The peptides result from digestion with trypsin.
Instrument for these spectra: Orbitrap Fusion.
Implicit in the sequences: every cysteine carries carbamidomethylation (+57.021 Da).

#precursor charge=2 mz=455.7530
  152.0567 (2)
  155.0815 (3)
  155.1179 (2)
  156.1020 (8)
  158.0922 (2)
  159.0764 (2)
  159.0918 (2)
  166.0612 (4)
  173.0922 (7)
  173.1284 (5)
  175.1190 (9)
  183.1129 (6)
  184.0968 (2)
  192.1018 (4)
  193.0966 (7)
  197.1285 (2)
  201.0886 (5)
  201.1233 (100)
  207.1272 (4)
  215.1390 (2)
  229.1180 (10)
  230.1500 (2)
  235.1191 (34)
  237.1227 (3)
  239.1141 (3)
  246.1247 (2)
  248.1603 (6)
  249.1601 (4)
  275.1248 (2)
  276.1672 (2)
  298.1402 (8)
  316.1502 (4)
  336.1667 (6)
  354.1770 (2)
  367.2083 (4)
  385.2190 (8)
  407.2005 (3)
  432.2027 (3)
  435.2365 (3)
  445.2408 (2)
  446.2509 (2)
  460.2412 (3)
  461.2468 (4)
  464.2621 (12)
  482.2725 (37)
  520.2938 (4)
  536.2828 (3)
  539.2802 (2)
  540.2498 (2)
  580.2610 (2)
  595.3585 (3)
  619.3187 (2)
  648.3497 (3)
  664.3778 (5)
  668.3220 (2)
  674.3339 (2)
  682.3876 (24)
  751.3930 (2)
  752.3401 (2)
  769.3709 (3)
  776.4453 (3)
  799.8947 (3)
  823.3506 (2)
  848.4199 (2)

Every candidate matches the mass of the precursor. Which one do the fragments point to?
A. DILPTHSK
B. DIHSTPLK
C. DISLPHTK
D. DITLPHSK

Final answer: C, DISLPHTK.

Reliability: almost certain, 99%
Peak annotations: 201.1233 = a2 | 482.2725 = y4 | 235.1191 = internal PH | 682.3876 = y6 | 464.2621 = y4-H2O | 229.1180 = b2 | 298.1402 = b3-H2O | 385.2190 = y3 | 248.1603 = y2 | 336.1667 = internal PHT | 664.3778 = y6-H2O | 367.2083 = y3-H2O | 316.1502 = b3 | 435.2365 = internal SLPH | 239.1141 = internal HT | 595.3585 = y5 | 230.1500 = y2-H2O